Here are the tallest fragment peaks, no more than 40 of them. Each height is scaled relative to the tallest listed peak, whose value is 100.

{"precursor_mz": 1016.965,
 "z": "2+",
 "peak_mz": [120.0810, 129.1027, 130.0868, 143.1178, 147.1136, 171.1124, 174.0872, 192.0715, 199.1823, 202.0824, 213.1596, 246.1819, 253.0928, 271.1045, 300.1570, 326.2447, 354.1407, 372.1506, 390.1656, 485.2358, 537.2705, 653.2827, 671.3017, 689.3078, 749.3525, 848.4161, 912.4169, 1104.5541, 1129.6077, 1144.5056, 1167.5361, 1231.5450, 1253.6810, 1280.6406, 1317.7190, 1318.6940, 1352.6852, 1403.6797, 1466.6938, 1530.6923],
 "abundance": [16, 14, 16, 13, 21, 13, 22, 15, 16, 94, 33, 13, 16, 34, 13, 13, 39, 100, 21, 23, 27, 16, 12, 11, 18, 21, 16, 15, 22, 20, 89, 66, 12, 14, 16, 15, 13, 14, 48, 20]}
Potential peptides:
1. NSSTIDALSTMVM[+15.9949]EGSM[+15.9949]VK 95%
Mods: oxidation on M13 and oxidation on M17 | Formula: C81H141N21O33S3 | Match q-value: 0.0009 | From protein: Glyceraldehyde-3-phosphate dehydrogenase 1 (gapA, P09124) | Residues: 290-308 | Protein's organism: Bacillus subtilis | Neutral mass: 2031.915 Da | Order not shown by the fragments: N1-S2, S3-T4, D6-A7, T10-M11, V12-E14, G15-M17
Fragment ions: y1-H2O at 129.10 | y1-NH3 at 130.09 | y1 at 147.11 | a2 at 174.09 | b2 at 202.08 | y2 at 246.18 | b3-H2O at 271.10 | IDA internal at 300.16 | b4-H2O at 372.15 | b4 at 390.17 | b5-H2O at 485.24 | y5 at 537.27 | b7-H2O at 671.30 | b7 at 689.31 | y7-CH4SO at 749.35 | y8-CH4SO at 848.42 | y8 at 912.42 | y10 at 1144.51 | y11-CH4SO at 1167.54 | y11 at 1231.55 | y14-CH4SO at 1466.69 | y14 at 1530.69

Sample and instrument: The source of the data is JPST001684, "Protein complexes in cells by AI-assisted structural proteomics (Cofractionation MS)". The sample was sourced from Bacillus subtilis subsp. subtilis str. 168. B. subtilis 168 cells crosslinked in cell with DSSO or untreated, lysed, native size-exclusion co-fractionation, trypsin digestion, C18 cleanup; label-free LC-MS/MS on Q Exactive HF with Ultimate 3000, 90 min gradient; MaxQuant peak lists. Proteins were digested with trypsin.